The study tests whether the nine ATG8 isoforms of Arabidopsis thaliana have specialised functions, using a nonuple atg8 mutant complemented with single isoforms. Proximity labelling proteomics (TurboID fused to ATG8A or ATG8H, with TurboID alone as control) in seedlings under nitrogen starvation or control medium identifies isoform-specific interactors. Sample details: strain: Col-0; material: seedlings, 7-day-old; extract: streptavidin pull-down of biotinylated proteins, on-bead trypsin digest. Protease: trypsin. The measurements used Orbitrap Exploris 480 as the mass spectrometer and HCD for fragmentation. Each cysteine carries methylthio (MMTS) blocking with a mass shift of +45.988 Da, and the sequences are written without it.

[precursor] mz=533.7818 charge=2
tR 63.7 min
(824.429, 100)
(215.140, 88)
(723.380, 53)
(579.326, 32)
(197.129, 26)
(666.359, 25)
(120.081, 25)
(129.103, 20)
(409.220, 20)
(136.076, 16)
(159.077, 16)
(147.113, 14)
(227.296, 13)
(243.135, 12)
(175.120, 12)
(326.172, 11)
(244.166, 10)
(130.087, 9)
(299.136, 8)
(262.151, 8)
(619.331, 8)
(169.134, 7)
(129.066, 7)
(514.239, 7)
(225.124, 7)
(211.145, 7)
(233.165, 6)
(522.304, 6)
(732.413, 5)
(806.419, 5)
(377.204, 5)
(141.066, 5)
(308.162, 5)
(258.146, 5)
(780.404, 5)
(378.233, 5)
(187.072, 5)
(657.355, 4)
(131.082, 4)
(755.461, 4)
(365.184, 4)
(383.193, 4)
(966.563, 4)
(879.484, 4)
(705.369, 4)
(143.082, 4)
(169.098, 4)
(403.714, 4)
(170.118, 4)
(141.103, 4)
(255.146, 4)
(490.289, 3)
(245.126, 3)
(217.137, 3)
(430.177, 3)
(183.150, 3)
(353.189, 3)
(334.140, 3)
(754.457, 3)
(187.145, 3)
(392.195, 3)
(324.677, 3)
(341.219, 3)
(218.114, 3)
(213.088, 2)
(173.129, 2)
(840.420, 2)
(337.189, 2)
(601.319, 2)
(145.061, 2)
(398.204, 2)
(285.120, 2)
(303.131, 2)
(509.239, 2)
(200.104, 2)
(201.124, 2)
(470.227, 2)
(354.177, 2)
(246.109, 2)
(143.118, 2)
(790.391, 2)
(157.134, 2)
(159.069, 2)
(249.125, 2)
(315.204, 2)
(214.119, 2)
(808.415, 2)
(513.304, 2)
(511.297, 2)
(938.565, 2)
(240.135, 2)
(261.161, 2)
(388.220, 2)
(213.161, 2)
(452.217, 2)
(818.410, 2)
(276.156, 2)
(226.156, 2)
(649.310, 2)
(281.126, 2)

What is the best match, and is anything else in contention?
EITGSGIFSR [secure]

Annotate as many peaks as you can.
imm. F = 120.081, int TG-CO = 131.082, int TG-H2O = 141.066, int GS = 145.061, int TG = 159.077, y(1) = 175.120, a(2) = 215.140, b(2)-H2O = 225.124, int IF-CO = 233.165, int SGI-H2O = 240.135, b(2) = 243.135, y(2)-NH3 = 245.126, int TGS = 246.109, int SGI = 258.146, int IF = 261.161, y(2) = 262.151, int TGSG = 303.131, y(6)-H2O²⁺ = 324.677, b(3)-H2O = 326.172, y(7)-H2O²⁺ = 353.189, b(4)-H2O = 383.193, y(3)-NH3 = 392.195, y(8)-H2O²⁺ = 403.714, y(3) = 409.220, b(5)-H2O = 470.227, y(4) = 522.304, y(5) = 579.326, y(6) = 666.359, y(7)-H2O = 705.369, y(7) = 723.380, y(8)-H2O = 806.419, y(8) = 824.429

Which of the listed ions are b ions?
b2.

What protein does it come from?
N-lysine methyltransferase (At1g78150, F4IA48), residues 105 to 114; number of other genes with the same peptide: 1.